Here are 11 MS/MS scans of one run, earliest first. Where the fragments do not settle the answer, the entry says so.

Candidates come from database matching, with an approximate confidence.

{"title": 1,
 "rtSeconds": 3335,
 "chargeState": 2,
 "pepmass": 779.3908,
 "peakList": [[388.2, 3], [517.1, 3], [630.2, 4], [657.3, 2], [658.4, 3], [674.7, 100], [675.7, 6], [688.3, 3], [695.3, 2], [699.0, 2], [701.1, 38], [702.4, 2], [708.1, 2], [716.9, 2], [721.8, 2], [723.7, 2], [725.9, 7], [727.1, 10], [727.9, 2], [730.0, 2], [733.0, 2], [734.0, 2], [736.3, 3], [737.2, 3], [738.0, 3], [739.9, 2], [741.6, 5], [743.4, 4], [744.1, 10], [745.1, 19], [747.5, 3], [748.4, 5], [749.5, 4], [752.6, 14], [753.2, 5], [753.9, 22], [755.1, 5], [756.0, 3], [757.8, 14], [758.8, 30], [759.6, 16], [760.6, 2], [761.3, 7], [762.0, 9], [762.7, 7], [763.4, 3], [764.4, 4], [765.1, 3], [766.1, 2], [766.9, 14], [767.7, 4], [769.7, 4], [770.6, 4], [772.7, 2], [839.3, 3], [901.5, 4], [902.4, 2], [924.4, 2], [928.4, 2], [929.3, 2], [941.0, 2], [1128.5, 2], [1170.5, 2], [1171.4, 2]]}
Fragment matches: 388.2 y4 | 517.1 y5 +E | 630.2 y6 +I | 701.1 y7 +A | 657.3 b7 | 744.1 b8 +S | 928.4 b10 +LA | 1170.5 b12 +IE | 839.3 b9-18 | 1171.4 b12+i
Best hit: (cam)-DAGEGGLSLAIEGPSK
Reliability: 30%

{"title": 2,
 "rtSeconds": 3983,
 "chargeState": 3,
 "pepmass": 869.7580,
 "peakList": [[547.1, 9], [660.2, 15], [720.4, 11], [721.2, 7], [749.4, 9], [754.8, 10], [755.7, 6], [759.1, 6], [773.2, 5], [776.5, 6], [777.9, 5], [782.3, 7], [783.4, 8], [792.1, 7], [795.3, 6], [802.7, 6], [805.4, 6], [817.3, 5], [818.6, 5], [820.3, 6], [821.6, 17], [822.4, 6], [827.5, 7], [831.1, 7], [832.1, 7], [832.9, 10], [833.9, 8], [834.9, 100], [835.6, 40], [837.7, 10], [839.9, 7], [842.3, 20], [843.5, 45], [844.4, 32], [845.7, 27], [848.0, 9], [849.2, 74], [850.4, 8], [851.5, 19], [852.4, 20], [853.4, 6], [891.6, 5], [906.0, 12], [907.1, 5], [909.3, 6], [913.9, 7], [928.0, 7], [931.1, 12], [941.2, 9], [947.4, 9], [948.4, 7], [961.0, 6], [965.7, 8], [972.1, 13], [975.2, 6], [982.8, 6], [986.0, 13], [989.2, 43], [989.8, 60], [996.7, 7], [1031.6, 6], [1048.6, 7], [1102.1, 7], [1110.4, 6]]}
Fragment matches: -
Best hit: unknown

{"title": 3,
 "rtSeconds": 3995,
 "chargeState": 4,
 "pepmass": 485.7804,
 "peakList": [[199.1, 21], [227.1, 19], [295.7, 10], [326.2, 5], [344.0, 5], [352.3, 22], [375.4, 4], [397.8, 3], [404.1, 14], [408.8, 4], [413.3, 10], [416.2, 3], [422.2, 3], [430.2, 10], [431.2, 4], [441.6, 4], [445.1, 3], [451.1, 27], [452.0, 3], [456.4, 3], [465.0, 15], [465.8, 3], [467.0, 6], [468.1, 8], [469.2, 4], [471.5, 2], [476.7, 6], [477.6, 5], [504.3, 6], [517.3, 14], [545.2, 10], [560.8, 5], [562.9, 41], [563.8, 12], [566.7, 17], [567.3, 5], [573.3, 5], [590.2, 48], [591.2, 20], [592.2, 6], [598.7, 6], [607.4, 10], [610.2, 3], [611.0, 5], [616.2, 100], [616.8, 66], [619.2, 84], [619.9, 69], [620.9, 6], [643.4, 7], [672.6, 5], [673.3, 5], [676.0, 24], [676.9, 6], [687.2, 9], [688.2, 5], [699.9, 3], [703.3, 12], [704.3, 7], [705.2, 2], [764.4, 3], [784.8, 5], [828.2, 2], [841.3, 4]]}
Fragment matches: 430.2 y4 | 590.2 y5 +C(cam) | 295.7 y5^2 | 703.3 y6 +I | 352.3 y6^2 | 764.4 y13^2 | 562.9 b9^2 | 619.2 b10^2 +I | 676.0 b11^2 +I | 451.1 b11^3 | 591.2 y5+i | 704.3 y6+i
Best hit: (cam)-IKNPTRVEEIIC(cam)GLIK
Reliability: 70%

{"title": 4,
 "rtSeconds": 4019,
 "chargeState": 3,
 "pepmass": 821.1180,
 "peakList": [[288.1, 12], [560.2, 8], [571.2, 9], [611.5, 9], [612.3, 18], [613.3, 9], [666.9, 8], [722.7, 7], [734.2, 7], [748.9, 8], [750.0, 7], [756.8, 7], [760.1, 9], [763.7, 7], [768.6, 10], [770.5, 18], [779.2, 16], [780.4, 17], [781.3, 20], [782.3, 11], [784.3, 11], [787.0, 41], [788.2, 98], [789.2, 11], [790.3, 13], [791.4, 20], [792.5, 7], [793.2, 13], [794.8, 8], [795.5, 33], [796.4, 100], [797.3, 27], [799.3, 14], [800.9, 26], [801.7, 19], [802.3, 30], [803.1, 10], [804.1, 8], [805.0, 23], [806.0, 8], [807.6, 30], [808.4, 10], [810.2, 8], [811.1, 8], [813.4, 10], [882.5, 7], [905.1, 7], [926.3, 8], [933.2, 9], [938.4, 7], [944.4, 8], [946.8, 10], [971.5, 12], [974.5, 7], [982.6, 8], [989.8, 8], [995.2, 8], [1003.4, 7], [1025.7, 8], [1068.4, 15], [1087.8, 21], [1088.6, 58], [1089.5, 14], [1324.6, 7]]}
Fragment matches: -
Best hit: unknown

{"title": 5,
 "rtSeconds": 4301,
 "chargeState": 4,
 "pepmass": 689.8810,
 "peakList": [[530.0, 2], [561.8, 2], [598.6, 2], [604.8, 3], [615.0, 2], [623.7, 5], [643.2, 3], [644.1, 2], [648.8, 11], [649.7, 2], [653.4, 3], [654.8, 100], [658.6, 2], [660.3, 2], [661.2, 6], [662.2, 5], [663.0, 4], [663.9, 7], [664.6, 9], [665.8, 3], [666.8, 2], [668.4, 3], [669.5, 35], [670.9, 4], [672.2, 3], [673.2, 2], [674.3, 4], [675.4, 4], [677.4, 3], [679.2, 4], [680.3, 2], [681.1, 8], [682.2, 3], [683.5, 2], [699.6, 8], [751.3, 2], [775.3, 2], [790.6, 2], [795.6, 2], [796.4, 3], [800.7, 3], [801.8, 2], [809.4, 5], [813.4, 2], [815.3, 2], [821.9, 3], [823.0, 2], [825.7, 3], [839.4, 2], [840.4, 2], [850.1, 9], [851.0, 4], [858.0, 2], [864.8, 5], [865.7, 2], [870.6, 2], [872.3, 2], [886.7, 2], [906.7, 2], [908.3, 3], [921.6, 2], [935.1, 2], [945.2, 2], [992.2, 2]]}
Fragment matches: -
Best hit: no peptide assigned

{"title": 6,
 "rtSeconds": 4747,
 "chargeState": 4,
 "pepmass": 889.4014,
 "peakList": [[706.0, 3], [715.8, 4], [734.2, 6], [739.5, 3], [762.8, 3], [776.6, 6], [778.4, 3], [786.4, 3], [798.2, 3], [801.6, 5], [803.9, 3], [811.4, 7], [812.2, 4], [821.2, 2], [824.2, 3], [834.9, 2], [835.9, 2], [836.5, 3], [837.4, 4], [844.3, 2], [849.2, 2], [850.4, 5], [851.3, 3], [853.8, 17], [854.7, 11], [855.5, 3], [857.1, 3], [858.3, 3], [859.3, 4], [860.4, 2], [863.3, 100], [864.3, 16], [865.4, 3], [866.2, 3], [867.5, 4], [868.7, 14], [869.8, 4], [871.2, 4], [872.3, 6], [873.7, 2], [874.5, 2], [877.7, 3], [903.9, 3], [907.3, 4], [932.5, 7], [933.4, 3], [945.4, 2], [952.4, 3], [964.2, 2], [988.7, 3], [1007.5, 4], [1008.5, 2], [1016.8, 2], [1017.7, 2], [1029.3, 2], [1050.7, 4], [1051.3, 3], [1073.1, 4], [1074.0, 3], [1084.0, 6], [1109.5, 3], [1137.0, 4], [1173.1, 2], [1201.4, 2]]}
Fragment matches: -
Best hit: no reliable match

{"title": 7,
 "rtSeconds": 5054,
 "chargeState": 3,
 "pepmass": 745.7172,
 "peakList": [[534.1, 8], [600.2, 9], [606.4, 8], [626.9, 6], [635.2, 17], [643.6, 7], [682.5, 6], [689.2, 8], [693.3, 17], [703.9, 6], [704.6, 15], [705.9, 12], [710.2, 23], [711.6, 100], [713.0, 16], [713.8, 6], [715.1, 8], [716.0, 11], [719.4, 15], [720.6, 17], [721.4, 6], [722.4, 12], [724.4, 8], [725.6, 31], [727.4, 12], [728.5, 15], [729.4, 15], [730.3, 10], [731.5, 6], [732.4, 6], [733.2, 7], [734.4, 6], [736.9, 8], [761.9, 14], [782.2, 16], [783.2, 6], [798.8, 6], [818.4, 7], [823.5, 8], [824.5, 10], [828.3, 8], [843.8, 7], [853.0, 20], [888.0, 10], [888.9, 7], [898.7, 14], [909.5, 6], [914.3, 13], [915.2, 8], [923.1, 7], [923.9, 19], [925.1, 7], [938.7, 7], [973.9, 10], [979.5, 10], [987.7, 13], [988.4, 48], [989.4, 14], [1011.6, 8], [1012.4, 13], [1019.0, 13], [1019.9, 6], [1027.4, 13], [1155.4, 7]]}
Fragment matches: 823.5 y13^2 | 888.0 y14^2 +E | 923.9 y15^2 +A | 988.4 y16^2 +E | 704.6 b11^2 | 761.9 b12^2 +D | 818.4 b13^2 +I | 600.2 y5 or y10-18^2
Best hit: LFEAEE(cam)QDLFKDIQSLPR
Reliability: 15%
Alternatives: LFEAEEQD(cam)LFKDIQSLPR (prob. 10%)

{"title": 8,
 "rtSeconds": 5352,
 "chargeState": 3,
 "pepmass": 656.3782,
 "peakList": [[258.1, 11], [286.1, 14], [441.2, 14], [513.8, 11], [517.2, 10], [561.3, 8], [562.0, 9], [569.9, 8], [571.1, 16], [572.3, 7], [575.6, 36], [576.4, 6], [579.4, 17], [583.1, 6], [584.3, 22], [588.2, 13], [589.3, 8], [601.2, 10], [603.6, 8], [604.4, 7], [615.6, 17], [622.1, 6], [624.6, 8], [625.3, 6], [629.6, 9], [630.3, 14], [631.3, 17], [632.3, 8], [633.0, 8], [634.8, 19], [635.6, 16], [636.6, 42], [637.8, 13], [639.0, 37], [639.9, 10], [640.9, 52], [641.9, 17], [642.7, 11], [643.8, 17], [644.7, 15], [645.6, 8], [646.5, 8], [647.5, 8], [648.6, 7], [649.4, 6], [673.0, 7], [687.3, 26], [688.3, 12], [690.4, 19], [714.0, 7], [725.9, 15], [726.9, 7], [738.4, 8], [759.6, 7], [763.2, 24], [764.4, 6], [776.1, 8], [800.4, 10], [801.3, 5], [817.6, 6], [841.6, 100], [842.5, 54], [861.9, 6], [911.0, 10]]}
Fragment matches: 517.2 y5 | 588.2 y6 +A | 687.3 y7 +V | 800.4 y8 +I | 649.4 y12^2 | 841.6 y16^2 | 286.1 b2 +(cam)-DL | 640.9 b11^2 | 690.4 b12^2 +V | 725.9 b13^2 +A | 911.0 b17^2 | 258.1 a2 | 688.3 y7+i | 801.3 y8+i
Best hit: (cam)-DLPESALRDLIVATVAVK
Reliability: 35%
Alternatives: D(cam)LPESALRDLIVATVAVK (prob. 25%)

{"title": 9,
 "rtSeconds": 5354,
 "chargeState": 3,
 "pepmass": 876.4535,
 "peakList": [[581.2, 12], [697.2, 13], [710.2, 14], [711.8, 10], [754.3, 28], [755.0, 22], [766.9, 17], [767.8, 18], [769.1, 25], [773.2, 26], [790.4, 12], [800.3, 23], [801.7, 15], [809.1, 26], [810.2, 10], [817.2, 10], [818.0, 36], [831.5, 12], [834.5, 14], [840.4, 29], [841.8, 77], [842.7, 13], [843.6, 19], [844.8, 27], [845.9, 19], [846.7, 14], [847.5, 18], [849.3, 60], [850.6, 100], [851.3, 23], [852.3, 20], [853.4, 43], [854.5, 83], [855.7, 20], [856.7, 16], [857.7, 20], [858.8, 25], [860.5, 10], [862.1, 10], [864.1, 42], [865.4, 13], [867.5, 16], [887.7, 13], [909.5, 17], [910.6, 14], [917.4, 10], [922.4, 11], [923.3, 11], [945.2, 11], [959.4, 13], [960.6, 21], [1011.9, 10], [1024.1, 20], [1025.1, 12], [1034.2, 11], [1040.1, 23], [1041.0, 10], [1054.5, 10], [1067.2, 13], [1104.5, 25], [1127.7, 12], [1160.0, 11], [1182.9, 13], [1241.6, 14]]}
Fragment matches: 581.2 y5 | 710.2 y6 +E | 922.4 y8 +IV | 818.0 b14^2 | 853.4 b15^2 +A | 1024.1 b18^2 +IVE
Best hit: (cam)-ALVEPTLHSEEELEAIVESALYK
Reliability: 50%
Alternatives: ALVEPTLH(cam)SEEELEAIVESALYK (prob. 10%)

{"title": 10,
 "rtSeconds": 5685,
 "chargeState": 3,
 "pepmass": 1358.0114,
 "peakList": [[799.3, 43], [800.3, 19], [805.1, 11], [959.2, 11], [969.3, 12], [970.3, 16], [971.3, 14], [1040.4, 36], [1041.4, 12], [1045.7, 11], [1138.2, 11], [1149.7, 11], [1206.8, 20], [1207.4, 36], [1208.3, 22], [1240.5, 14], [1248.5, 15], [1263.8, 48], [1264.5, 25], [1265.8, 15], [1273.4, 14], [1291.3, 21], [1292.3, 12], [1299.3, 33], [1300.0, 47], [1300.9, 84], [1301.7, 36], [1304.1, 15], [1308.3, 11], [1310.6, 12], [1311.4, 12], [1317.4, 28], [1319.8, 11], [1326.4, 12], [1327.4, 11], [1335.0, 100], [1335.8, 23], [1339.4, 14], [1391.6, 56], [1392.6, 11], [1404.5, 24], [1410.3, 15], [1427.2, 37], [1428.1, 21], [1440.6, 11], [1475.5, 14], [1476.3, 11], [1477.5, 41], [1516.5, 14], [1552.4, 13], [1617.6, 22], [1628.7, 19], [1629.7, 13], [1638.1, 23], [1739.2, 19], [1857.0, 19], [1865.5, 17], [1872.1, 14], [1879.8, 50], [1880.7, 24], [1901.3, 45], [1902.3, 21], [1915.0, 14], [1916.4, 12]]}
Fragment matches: 799.3 y7 | 969.3 y9 +AV | 1040.4 y10 +A | 1240.5 y12 +SL | 1311.4 y13 +A | 1207.4 y22^2 | 805.1 y22^3 | 1263.8 y23^2 +L | 1299.3 y24^2 +A | 1335.0 y25^2 +A | 1391.6 y26^2 +I | 1427.2 y27^2 +A | 1477.5 y28^2 +T | 1617.6 y30^2 +C(triox)E | 1879.8 y35^2 | 1915.0 y36^2 +A | 1319.8 y37^3 +K | 1291.3 b12 | 1404.5 b13 +I | 1475.5 b14 +A | 1317.4 b24^2 | 1516.5 b28^2 | 1552.4 b29^2 +A | 1865.5 b35^2 | 1901.3 b36^2 +A | 1300.0 b37^3 +P | 1273.4 b12-18 | 800.3 y7+i | 1041.4 y10+i | 1292.3 b12+i | 1476.3 b14+i
Best hit: DKAPGQLEC(triox)ETAIAALNSC(cam)LRDLDQASLAAVSQQLAPR
Reliability: 85%
Elemental formula: C168H283N51O62S2 | Residues the ladder does not order: P4-E8, C9-E10, N17-D24, S27-L28, A30-V31, S32-L35

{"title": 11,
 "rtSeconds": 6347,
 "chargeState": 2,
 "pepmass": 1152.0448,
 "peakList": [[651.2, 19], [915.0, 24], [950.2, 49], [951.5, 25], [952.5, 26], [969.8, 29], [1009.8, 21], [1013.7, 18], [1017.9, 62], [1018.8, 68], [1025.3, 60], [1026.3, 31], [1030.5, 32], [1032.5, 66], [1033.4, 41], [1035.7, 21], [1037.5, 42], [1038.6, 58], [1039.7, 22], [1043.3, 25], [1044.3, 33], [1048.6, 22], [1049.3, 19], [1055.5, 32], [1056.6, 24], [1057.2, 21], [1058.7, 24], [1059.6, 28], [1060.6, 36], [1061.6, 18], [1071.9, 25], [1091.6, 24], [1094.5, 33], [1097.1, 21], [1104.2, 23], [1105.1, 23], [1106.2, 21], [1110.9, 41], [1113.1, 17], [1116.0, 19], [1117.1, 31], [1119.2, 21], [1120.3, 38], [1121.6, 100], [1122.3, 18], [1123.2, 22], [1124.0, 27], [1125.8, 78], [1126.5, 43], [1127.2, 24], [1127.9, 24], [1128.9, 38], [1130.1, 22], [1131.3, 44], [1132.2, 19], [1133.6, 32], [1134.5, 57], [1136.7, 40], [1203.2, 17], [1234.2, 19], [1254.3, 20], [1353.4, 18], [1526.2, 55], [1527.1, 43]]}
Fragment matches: 651.2 y7 | 950.2 y10 +GEL | 1009.8 y19^2
Best hit: (cam)-DLDPNDVWEIVGELGDGAFGK
Reliability: 30%

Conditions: enzyme=trypsin. Fragmented by CID. MS2 resolution: low (0.5 m/z tolerance).